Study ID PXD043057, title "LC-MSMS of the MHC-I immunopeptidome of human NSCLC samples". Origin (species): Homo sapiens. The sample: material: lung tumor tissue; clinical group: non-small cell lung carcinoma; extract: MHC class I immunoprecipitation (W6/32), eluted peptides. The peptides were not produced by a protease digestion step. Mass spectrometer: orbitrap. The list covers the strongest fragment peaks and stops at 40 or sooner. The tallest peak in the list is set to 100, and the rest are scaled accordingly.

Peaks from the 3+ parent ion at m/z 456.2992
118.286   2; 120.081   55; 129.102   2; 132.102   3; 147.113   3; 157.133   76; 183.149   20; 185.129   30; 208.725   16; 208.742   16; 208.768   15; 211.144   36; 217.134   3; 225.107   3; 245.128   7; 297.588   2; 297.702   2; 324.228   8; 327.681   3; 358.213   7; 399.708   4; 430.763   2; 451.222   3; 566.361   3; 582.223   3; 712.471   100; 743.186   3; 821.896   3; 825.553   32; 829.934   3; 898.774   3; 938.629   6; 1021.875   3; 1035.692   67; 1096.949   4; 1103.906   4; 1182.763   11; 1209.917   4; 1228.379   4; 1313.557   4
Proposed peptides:
- ALFPLLPKVLQK, very strong
Modified residues: none
Precursor mass error: +0.7 ppm
Intensity explained: 79%
Bond coverage: 5 of 11
Taxon: Homo sapiens
Marked peaks: 120.081 imm(F) | 129.102 y(1)-H2O+ | 147.113 y(1)+ | 157.133 a(2)+ | 183.149 int. PL-CO | 185.129 b(2)+ | 211.144 int. PL | 217.134 int. FP-CO | 245.128 int. FP | 324.228 int. PLL | 358.213 int. LFP | 712.471 y(6)+ | 825.553 y(7)+ | 1035.692 y(9)+ | 1182.763 y(10)+